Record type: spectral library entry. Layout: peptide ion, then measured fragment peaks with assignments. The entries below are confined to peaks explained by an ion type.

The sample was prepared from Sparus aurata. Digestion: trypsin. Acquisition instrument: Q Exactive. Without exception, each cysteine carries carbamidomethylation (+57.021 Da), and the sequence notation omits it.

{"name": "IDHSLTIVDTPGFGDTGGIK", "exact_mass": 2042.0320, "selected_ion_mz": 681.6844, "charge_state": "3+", "peak_list": {"155.081": [3657, "int PG"], "215.102": [2071, "int VD"], "217.081": [2507, "int DT"], "225.098": [1777, "int HS"], "366.177": [3186, "b3"], "374.238": [1899, "y4"], "453.207": [3286, "b4"], "474.742": [4284, "y10++"], "475.287": [6611, "y5"], "647.333": [6030, "y7"], "649.331": [7641, "b6-H2O"], "667.338": [5419, "b6"], "762.411": [3635, "b7-H2O"], "780.423": [5605, "b7"], "794.401": [4345, "y8"], "851.424": [9135, "y9"], "948.480": [9999, "y10"]}}
Probability correct: 99%

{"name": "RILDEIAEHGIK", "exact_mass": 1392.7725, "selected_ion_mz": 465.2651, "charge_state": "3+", "peak_list": {"102.055": [6865, "imm(E)"], "110.071": [5483, "imm(H)"], "129.102": [9833, "y1-H2O"], "130.086": [4231, "y1-NH3"], "147.112": [6645, "y1"], "260.195": [1143, "y2"], "317.216": [1820, "y3"], "327.681": [947, "y6++"], "383.274": [1208, "b3"], "395.165": [1318, "int AEHG"], "454.274": [1996, "y4"], "498.300": [7294, "b4"], "583.315": [1587, "y5"], "599.348": [1373, "a5"], "627.342": [9999, "b5"], "654.353": [5497, "y6"], "740.427": [1086, "b6"]}}
Probability correct: 99%

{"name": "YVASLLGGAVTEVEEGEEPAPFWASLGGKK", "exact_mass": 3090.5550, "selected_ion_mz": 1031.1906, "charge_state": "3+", "peak_list": {"235.144": [9999, "a2"], "254.150": [1855, "int ASL-H2O"], "263.139": [6479, "b2"], "272.160": [2098, "int ASL"], "299.172": [893, "int LGGA"], "334.176": [1129, "b3"], "389.250": [1065, "y4"], "403.198": [1571, "b4-H2O"], "421.206": [1031, "b4"], "445.156": [1010, "int EEGE"], "502.336": [1133, "y5"], "516.281": [1770, "b5-H2O"], "589.367": [3098, "y6"], "629.362": [1030, "b6-H2O"], "660.404": [1935, "y7"], "670.334": [945, "int PAPFWA"], "846.485": [1545, "y8"], "1090.600": [5361, "y10"], "1223.094": [2032, "y24++"], "1258.695": [7421, "y12"], "1369.722": [1030, "y13-H2O"], "1387.738": [1178, "y13"], "1388.744": [1888, "y13 iso1"], "1573.801": [2448, "y15"], "1574.802": [3745, "y15 iso1"], "1702.839": [1542, "y16"], "1831.880": [1798, "y17"]}}
Probability correct: 99%

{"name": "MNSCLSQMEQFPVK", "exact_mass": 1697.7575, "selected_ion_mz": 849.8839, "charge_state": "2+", "peak_list": {"120.080": [9999, "imm(F)"], "129.102": [3657, "y1-H2O"], "130.086": [2685, "y1-NH3"], "147.112": [4748, "y1"], "169.132": [1075, "int PV-CO"], "173.127": [1008, "int LS-CO"], "197.127": [1171, "int PV"], "201.122": [1324, "int LS"], "202.081": [1611, "int NS"], "240.096": [813, "int EQ-H2O"], "246.089": [2793, "b2"], "246.179": [2536, "y2"], "248.068": [1416, "int SC"], "258.107": [1284, "int EQ"], "333.121": [1420, "b3"], "343.232": [5566, "y3"], "490.300": [2135, "y4"], "601.332": [834, "y5-NH3"], "747.398": [1299, "y6"], "878.438": [2221, "y7"], "989.469": [1051, "y8-NH3"], "1006.500": [1405, "y8"], "1076.501": [1296, "y9-NH3"], "1093.525": [5776, "y9"], "1206.610": [1827, "y10"], "1366.636": [1466, "y11"], "1453.676": [1878, "y12"]}}
Probability correct: 99%